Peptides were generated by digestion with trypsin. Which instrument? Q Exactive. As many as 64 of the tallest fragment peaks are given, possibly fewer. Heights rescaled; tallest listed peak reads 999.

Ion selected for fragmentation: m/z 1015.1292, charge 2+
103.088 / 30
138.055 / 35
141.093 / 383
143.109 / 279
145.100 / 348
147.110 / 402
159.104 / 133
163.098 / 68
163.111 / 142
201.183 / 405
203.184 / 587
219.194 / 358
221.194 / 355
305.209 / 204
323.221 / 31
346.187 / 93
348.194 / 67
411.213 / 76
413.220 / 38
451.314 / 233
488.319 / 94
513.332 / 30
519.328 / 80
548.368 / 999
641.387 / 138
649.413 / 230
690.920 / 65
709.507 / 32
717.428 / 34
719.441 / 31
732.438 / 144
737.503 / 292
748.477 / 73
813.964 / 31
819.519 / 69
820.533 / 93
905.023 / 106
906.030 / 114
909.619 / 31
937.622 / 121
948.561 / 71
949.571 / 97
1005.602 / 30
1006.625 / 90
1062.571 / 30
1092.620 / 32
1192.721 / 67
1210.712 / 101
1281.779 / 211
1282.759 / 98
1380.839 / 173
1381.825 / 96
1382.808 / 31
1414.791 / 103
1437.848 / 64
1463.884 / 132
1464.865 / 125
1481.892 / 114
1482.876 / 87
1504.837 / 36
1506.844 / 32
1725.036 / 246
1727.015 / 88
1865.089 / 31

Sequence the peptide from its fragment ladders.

The precursor sits at m/z 1015.1292 with charge 2+, so the neutral mass is 2028.244 Da.

From a start of water plus a proton (19.018), the y ions read from the C-terminal end:
y1 451.314: +432.296 = K(+304.21)
y2 548.368: +97.054 = P
y3 649.413: +101.045 = T
y4 748.477: +99.064 = V
y5 819.519: +71.042 = A
y6 1005.602: +186.083 = W
y7 1092.620: +87.018 = S
Delta (MH+ - last y): 936.63 = a gap, left open

b ions, from the N-terminus, starting at a proton (1.007):
b1 737.503: +736.496 = K(+304.21) with the terminal +304.21
b3 937.622: +200.119 = maybe L/I + S, or T + V; order not shown
b ion 1281.779: +344.157 = a gap, left open
b ion 1380.839: +99.060 = V
b ion 1481.892: +101.053 = T
What is left from the last b ion to MH+ less water: 529.35 = maybe K(+304.21) + P; order not shown

Putting the steps together: [+304.2054]-K[+304.2054][200.119 Da]SWAVTPK[+304.2054]. This is not a full sequence.

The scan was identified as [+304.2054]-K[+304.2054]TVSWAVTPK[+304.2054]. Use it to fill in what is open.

TV weighs 200.116, for the gap of 200.119.
Its calculated mass is 2028.250 Da, and the precursor gives 2028.244.

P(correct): 0.99
Fragment annotation: intact tag 305.21; y1 451.31; y2 548.37; b6++ 641.39; y3 649.41; b7++ 690.92; a1 709.51; b8-H2O++ 732.44; b1 737.50; y4 748.48; y5 819.52; b2-H2O 820.53; a3 909.62; b3 937.62; y6 1005.60; precursor-NH3++ 1006.63; y7 1092.62; b5-H2O 1192.72; b6 1281.78; b7 1380.84; b8-H2O 1463.88; b8-NH3 1464.87; b8 1481.89